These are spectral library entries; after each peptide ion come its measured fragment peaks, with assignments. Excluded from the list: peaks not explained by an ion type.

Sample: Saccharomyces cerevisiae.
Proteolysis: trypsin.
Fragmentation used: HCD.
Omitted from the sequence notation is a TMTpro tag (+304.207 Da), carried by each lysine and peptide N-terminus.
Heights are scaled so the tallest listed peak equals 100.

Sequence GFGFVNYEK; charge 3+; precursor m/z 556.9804
120.081 <44> F immonium
136.076 <46> Y immonium
305.214 <21> tag ion
362.236 <7> b_1
451.320 <100> y_1
509.305 <12> b_2
562.352 <10> y_2-H2O
566.326 <70> b_3
580.363 <49> y_2
685.400 <38> a_4
713.395 <93> b_4
743.427 <16> y_3
812.463 <20> b_5
840.442 <6> y_4-NH3
857.468 <11> y_4
926.506 <17> b_6
P(correct): 0.99

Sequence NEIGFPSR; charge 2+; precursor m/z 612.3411
112.087 <12> R-NH3 immonium
120.081 <30> F immonium
175.119 <70> y_1
245.124 <15> y_2-NH3
305.214 <33> tag ion
342.177 <100> y_3-NH3
359.203 <46> y_3
419.258 <20> b_1
520.305 <15> a_2
548.300 <50> b_2
563.293 <39> y_5
603.334 <20> precursor-H2O²⁺
603.827 <16> precursor-NH3²⁺
661.384 <21> b_3
676.377 <74> y_6
718.406 <67> b_4
805.418 <24> y_7
837.481 <38> a_5
865.473 <65> b_5
P(correct): 0.99

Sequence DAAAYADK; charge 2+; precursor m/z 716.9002
305.214 <29> tag ion
420.242 <52> b_1
451.320 <100> y_1
463.284 <6> a_2
491.279 <35> b_2
534.322 <7> a_3
562.316 <55> b_3
566.347 <25> y_2
633.353 <69> b_4
637.385 <40> y_3
768.420 <19> a_5
796.416 <54> b_5
800.448 <38> y_4
867.453 <30> b_6
871.485 <34> y_5
942.522 <17> y_6
982.480 <58> b_7
1013.558 <35> y_7
P(correct): 0.99